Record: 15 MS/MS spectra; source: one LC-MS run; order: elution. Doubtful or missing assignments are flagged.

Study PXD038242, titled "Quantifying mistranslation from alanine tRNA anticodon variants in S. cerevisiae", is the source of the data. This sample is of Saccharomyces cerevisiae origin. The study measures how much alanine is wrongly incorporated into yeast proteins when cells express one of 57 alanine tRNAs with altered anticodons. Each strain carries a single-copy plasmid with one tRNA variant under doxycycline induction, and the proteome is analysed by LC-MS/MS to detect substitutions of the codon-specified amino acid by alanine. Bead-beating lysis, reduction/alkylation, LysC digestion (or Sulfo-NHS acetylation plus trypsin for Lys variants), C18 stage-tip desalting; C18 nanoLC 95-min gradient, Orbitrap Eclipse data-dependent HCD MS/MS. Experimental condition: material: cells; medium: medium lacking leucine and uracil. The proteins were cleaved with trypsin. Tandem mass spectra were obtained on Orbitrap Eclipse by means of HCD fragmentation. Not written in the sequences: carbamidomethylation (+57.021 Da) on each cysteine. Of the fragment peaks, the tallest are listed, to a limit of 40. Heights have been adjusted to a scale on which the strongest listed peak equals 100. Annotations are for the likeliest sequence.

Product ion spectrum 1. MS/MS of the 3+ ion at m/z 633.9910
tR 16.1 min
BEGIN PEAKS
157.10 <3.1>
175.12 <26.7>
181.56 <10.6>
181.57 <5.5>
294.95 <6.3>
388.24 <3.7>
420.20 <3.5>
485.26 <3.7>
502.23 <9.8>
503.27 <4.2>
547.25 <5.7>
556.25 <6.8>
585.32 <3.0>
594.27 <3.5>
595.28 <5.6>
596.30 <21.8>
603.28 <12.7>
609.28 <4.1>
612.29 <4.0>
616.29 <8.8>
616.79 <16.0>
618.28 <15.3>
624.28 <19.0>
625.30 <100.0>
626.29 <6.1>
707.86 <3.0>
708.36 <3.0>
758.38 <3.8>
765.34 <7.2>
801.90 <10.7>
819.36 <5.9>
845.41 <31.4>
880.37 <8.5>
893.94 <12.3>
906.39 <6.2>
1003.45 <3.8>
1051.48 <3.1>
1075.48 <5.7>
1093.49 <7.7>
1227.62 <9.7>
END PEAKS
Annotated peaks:
ion	m/z
y16²⁺	845.41
y1	175.12
y17³⁺	596.30
y17²⁺	893.94
y15²⁺	801.90
y14²⁺	758.38
y13²⁺ iso1	708.36
y13²⁺	707.86
Putative peptide: IPSSTK(+42.01)DRPGANSTPSSR, 0.90
Bond coverage: 6 of 17
Protein: Serine/threonine-protein kinase PKH3 (PKH3, Q03306)
Protein's organism: Saccharomyces cerevisiae
Order not shown by the fragments: K6-S17

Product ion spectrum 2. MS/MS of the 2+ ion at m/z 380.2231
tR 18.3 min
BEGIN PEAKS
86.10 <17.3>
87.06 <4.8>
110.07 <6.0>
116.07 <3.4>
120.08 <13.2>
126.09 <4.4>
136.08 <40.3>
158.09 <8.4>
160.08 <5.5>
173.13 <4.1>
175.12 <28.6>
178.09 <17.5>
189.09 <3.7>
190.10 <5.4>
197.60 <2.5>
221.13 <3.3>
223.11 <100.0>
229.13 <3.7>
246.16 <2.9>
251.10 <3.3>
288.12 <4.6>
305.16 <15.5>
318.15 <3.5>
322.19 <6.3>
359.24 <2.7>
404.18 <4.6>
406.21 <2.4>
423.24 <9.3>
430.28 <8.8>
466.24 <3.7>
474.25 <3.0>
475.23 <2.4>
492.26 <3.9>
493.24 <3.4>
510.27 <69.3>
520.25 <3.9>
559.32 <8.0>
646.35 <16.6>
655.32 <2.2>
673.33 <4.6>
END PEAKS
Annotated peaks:
ion	m/z
y1	175.12
L/I immonium	86.10
y6	646.35
y4	430.28
y1-NH3	158.09
y5	559.32
SEA internal	288.12
a2	173.13
y2-NH3	229.13
y2	246.16
y3	359.24
Putative peptide: LSEAIAR, 0.98
Bond coverage: 6 of 6
Protein: DNA replication licensing factor MCM6 (MCM6, P53091)
Protein's organism: Saccharomyces cerevisiae
Order not shown by the fragments: none

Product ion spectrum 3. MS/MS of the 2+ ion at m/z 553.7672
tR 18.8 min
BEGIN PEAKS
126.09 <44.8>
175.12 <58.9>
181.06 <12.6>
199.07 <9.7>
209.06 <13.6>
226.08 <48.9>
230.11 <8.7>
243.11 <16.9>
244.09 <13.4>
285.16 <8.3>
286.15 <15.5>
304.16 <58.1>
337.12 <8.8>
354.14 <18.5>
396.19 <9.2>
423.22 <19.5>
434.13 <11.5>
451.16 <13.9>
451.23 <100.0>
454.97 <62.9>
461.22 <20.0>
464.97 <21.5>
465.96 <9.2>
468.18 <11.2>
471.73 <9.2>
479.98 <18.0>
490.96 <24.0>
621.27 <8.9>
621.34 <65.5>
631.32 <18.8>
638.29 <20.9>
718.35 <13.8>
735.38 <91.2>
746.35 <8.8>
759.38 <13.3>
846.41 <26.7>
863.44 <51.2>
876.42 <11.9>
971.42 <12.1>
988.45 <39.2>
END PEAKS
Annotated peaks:
ion	m/z
y3	451.23
y5	735.38
y4	621.34
y1	175.12
y2	304.16
y6	863.44
b2-H2O	226.08
K(ac)-NH3 immonium	126.09
y6-NH3	846.41
b5-H2O	638.29
y6-H2O²⁺	423.22
b3-H2O	354.14
NQ internal	243.11
y2-H2O	286.15
y5-NH3	718.35
b2	244.09
b4-H2O	468.18
NK(+42.01) internal	285.16
Putative peptide: ENQNK(+42.01)FER, 0.99
Bond coverage: 6 of 7
Protein: U3 small nucleolar RNA-associated protein 7 (UTP7, P40055)
Protein's organism: Saccharomyces cerevisiae
Order not shown by the fragments: E1-N2

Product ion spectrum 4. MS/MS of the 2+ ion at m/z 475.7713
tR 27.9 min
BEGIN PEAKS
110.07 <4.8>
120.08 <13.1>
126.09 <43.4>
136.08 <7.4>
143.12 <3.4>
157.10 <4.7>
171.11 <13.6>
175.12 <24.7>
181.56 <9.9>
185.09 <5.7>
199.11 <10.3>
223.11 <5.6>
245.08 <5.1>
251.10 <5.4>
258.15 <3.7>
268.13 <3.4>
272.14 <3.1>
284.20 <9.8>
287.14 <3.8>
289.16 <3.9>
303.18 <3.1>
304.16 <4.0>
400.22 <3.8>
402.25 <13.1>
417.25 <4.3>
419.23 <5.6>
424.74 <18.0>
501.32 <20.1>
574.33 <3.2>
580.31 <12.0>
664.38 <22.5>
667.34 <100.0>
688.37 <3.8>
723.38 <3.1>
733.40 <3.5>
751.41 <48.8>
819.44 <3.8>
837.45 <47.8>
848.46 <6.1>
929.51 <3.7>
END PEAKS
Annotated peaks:
ion	m/z
y5	667.34
y6	837.45
K(ac)-NH3 immonium	126.09
y1	175.12
y4	580.31
b2	284.20
Y immonium	136.08
SY-CO internal	223.11
y6²⁺	419.23
SY internal	251.10
y3	417.25
y2	304.16
y3-NH3	400.22
y6-H2O	819.44
y2-NH3	287.14
K(+42.01)S internal	258.15
K(ac) immonium	143.12
Putative peptide: IK(+42.01)SYIER, 0.99
Bond coverage: 6 of 6
Order not shown by the fragments: none
Further peaks fit a co-eluting peptide: TPSYVLNR (2+), giving b2 199.11, y2 289.16, y3 402.25, y4 501.32, y5 664.38, y6 751.41, y7 848.46

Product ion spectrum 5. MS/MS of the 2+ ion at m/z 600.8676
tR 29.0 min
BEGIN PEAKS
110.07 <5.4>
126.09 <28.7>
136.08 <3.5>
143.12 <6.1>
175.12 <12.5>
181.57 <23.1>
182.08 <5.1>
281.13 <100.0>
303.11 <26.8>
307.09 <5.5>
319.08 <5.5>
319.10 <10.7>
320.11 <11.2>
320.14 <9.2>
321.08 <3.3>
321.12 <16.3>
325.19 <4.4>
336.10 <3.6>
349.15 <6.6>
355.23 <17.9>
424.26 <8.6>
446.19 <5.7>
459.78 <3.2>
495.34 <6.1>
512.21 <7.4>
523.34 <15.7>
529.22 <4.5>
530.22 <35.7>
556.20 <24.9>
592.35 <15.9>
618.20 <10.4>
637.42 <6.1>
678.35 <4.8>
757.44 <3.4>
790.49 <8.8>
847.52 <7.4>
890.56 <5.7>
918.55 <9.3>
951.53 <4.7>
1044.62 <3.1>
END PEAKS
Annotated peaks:
ion	m/z
K(ac)-NH3 immonium	126.09
parent-NH3²⁺	592.35
y1	175.12
K(ac) immonium	143.12
Y immonium	136.08
b6	757.44
y8	1044.62
Putative peptide: RLYQPVK(+42.01)VR, 0.45

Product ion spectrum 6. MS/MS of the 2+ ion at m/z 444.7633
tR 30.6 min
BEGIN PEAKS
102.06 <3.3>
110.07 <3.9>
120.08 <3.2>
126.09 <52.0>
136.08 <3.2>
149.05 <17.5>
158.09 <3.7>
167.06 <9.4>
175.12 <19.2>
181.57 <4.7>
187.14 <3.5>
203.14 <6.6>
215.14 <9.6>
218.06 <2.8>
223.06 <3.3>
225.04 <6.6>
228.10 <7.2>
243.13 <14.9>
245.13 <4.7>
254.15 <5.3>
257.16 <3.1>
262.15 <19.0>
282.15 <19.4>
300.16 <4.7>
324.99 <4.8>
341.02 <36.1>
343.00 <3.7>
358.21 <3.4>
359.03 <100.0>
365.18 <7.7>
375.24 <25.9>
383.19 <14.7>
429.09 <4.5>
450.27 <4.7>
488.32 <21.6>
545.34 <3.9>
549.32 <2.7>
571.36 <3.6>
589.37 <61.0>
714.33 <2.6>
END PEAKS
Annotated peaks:
ion	m/z
y5	589.37
K(ac)-NH3 immonium	126.09
y3	375.24
y4	488.32
b2-H2O	282.15
y1	175.12
y2	262.15
b3-H2O	383.19
y2-NH3	245.13
b2	300.16
y1-NH3	158.09
y5-H2O	571.36
y3-NH3	358.21
a1	102.06
Putative peptide: EK(+42.01)TLLSR, 0.95
Bond coverage: 5 of 6
Protein: Nuclear migration protein NUM1 (NUM1, Q00402)
Protein's organism: Saccharomyces cerevisiae
Order not shown by the fragments: E1-K2

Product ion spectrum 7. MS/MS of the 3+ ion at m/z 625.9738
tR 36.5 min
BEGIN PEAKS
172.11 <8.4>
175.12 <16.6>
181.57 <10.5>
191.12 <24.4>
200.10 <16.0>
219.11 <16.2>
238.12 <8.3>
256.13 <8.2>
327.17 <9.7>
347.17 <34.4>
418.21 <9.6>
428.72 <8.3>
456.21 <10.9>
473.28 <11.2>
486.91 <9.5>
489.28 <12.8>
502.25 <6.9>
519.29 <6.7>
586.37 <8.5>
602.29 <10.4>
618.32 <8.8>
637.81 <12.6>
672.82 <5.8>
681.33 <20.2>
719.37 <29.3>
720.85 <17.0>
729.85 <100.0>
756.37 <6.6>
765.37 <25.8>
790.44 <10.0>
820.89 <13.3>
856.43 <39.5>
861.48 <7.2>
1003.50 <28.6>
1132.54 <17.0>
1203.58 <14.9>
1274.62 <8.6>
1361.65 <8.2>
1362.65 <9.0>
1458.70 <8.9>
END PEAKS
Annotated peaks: nothing assigned
Putative peptide: no peptide assigned

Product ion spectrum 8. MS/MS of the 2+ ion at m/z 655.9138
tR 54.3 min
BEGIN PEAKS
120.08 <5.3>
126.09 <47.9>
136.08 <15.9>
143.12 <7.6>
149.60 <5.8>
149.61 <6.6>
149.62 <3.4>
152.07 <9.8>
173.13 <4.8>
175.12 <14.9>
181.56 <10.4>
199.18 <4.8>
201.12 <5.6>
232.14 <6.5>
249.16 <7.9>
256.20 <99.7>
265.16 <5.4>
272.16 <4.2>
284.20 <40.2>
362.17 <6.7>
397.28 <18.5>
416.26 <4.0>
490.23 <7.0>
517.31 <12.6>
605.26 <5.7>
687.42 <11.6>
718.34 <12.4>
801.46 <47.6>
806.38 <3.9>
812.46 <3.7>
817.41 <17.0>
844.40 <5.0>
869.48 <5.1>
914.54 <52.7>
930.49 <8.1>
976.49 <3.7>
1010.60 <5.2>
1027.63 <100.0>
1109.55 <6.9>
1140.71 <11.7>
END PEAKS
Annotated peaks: nothing assigned
Putative peptide: not identified

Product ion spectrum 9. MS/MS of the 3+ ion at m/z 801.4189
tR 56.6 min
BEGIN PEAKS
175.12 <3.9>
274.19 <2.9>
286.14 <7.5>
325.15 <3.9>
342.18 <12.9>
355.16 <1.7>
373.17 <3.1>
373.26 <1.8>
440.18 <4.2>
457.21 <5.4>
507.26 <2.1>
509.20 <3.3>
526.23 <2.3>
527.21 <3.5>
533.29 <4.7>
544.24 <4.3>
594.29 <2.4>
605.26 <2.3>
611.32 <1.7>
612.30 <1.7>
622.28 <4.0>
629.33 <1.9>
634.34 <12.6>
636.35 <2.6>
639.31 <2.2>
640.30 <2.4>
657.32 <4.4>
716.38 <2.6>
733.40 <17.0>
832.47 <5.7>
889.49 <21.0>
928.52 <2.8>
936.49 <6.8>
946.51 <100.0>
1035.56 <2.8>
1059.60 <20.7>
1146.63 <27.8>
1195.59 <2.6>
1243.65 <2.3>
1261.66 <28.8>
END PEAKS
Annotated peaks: nothing assigned
Putative peptide: no reliable match

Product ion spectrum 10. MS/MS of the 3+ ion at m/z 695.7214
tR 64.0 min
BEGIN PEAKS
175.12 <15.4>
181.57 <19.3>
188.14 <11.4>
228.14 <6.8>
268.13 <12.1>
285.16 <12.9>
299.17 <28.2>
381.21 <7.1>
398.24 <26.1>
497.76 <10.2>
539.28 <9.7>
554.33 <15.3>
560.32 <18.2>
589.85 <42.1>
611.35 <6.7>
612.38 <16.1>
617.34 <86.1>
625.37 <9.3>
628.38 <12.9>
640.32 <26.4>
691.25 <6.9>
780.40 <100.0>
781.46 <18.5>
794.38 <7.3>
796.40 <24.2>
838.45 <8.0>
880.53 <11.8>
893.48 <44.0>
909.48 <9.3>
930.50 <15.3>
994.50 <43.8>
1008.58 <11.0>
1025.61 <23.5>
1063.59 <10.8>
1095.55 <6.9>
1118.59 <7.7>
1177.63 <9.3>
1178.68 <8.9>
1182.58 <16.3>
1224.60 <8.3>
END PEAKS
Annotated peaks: nothing assigned
Putative peptide: no reliable match

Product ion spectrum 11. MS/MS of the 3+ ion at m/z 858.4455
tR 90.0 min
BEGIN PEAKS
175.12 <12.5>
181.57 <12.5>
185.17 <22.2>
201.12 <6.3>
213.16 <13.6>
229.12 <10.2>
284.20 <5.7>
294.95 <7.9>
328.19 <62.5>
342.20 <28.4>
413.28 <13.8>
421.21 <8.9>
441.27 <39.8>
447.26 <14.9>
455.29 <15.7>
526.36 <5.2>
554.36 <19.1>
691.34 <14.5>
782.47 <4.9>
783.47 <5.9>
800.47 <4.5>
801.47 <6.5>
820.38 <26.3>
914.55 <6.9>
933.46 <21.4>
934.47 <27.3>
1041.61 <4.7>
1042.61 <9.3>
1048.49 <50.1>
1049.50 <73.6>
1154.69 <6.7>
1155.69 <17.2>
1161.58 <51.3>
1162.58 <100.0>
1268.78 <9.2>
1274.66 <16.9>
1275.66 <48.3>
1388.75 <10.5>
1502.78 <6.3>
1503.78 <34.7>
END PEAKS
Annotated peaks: nothing assigned
Putative peptide: unassigned
Some peaks fit a peptide that may have been co-isolated: VIDLLLDIENSSLDR (2+), giving y1 175.12, b2 213.16, b3 328.19, b4 441.27, b5 554.36, y6 691.34, b7 782.47, y7 820.38, y8 933.46, y9 1048.49, y10 1161.58, y11 1274.66, y13 1502.78

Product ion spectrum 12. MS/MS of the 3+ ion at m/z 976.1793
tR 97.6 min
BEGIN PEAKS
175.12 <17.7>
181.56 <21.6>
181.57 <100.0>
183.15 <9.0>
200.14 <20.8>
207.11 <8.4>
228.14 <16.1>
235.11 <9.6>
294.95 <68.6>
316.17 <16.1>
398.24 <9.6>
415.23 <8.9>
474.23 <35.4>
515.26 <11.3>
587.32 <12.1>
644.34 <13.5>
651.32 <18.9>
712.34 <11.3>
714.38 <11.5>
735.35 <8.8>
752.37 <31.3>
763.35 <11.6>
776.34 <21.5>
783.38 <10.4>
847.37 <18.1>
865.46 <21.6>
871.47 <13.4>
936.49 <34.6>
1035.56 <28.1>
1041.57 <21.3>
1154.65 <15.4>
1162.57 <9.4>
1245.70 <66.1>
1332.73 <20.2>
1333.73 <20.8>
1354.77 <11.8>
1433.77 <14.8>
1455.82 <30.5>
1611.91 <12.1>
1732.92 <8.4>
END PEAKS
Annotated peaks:
ion	m/z
y11	1245.70
y8	936.49
y6	752.37
y9	1035.56
y7	865.46
y12 iso1	1333.73
y12	1332.73
y5	651.32
y1	175.12
PFA internal	316.17
y13	1433.77
b7-NH3	763.35
PFAVEK(+42.01) internal	714.38
b2	235.11
VPFA internal	415.23
y6-NH3	735.35
a2	207.11
y15	1732.92
Putative peptide: SFNQFGVPFAVEK(+42.01)TSPIVALTAQNYR, 0.90
Bond coverage: 11 of 25
Protein: DNA polymerase alpha-binding protein (CTF4, Q01454)
Protein's organism: Saccharomyces cerevisiae
Order not shown by the fragments: S1-F2, N3-V11, E12-K13, P16-I17, A22-Y25

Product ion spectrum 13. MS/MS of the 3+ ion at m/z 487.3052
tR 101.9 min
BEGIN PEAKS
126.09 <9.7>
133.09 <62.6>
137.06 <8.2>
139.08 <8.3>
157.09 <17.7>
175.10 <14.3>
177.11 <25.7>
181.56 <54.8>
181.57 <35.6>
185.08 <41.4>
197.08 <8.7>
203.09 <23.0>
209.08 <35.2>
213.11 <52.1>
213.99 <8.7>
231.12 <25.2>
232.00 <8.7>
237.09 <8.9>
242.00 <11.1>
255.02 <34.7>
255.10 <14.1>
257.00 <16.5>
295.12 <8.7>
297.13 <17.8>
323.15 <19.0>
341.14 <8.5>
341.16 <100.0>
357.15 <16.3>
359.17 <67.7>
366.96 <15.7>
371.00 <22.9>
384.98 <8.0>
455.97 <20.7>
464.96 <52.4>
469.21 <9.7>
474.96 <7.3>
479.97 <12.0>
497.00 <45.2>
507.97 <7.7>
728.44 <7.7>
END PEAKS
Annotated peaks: nothing assigned
Putative peptide: unidentified

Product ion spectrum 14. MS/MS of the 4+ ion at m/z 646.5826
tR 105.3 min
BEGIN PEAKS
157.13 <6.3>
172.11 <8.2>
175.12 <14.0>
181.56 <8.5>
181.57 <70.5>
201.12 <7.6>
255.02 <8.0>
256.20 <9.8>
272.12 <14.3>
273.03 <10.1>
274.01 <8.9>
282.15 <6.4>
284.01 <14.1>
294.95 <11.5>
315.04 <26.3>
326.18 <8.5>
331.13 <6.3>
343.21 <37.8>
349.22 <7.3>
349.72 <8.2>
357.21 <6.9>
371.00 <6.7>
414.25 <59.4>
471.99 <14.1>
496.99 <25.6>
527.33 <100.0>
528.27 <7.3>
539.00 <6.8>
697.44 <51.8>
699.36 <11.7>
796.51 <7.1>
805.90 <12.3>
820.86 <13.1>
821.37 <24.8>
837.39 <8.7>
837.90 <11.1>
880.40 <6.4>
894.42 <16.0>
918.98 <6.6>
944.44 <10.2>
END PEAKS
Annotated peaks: nothing assigned
Putative peptide: unidentified

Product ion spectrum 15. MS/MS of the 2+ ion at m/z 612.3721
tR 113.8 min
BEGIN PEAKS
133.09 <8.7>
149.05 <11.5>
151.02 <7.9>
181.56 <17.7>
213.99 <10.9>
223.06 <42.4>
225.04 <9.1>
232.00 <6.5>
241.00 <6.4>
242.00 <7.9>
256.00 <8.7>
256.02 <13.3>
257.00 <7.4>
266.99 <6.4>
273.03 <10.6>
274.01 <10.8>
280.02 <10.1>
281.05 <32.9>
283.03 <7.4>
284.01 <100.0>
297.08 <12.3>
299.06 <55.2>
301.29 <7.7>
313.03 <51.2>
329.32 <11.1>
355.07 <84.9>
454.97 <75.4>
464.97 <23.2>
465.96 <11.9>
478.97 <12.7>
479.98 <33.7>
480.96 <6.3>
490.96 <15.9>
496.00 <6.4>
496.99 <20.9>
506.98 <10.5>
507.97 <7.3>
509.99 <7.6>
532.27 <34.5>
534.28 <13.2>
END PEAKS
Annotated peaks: nothing assigned
Putative peptide: no confident match